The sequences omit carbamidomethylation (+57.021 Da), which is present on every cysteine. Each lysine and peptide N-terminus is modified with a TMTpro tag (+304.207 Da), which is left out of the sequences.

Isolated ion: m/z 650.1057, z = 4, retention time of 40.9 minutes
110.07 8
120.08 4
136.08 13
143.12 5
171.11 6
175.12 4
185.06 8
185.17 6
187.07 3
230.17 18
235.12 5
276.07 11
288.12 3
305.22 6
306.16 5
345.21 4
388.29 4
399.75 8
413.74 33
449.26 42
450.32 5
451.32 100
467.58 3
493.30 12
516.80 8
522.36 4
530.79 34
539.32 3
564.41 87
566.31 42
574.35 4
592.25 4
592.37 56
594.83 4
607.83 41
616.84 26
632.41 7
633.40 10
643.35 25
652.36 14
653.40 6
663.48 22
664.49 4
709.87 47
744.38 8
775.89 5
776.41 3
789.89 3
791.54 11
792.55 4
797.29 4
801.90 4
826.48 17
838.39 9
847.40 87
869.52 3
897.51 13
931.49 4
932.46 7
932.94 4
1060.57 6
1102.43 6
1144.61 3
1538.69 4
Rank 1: STVPHAYATADCDLGAVLK
Confidence: high, 99%
Modifications: only the fixed ones
Chemical formula: C102[13C]14H187N25[15N]4O35S
Error: +4.6 ppm
Share of listed intensity explained: 83%
Bonds covered: 16 of 18
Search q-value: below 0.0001
Organism: Mus musculus
Interpreted peaks: 451.32 [y1], 847.40 [b13++], 564.41 [y2], 592.37 [b3], 709.87 [b11++], 566.31 [b8++], 449.26 [b6++], 607.83 [b9-H2O++], 530.79 [b7++], 413.74 [b5++], 616.84 [b9++], 643.35 [b10-H2O++], 663.48 [y3], 826.48 [b5], 652.36 [b10++], 136.08 [immonium Y], 897.51 [b6], 493.30 [b2], 791.54 [y5], 276.07 [internal DC], 838.39 [b13-H2O++], 110.07 [immonium H], 932.46 [b15++], 171.11 [internal LG], 1060.57 [b7], 305.22 [intact tag], 143.12 [internal LG-CO], 306.16 [internal PHA], 235.12 [internal PH], 574.35 [b3-H2O], 187.07 [internal AD], 869.52 [a6], 789.89 [b12++], 288.12 [internal TAD]

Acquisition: The sample material stems from Mus musculus. Sample details: material: medial prefrontal cortex. Enzyme used for proteolysis: trypsin. Instrument for these spectra: Orbitrap Fusion Lumos.